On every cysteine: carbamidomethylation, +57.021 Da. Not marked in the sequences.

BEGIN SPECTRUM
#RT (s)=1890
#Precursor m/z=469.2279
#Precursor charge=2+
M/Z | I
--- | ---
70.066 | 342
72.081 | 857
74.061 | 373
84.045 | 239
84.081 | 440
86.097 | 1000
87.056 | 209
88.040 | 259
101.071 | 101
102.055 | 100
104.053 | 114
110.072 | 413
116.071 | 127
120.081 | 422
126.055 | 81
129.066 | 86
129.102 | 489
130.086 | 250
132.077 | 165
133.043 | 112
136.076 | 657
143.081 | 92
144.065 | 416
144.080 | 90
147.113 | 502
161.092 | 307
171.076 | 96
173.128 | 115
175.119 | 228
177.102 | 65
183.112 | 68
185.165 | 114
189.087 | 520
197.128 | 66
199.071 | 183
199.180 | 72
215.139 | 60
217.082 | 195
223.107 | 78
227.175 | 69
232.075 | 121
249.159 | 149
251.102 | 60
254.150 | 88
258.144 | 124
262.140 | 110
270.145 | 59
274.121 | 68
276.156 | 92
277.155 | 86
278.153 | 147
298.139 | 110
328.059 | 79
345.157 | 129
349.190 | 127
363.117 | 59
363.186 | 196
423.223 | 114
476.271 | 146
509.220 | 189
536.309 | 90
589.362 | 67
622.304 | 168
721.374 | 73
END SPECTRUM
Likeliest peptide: DTVICAMK
Estimated confidence: 0.99
PTMs: only the fixed ones; Precursor mass error: +0.4 ppm; Share of listed intensity explained: 49%; Backbone bonds with an ion: 6 of 7; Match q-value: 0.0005; Precursor neutral mass: 936.441 Da
Ion assignments:
147.113	y1+
278.153	y2+
349.190	y3+
509.220	y4+
622.304	y5+
721.374	y6+
217.082	b2+
129.102	y1-H2O+
130.086	y1-NH3+
199.071	b2-H2O+
298.139	b3-H2O+
88.040	a1+
189.087	a2+
345.157	internal ICA
363.117	internal CAM
72.081	Imm-V
74.061	Imm-T
84.081	Imm-K-NH3
86.097	Imm-L/I
104.053	Imm-M
133.043	Imm-C(cam)

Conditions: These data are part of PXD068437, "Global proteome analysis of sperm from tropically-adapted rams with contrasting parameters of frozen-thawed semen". The material is from Ovis aries. Label-free shotgun proteomics of sperm from tropically adapted hair rams classified as high or low semen freezability based on the loss of post-thaw motility. Each ram contributed two pooled sperm samples, from odd- and even-numbered collection days, each run in technical duplicate. The aim was to find proteins linked to sperm cryotolerance. Experimental condition: strain: hair sheep. The digestion used trypsin. Run on Q Exactive Plus.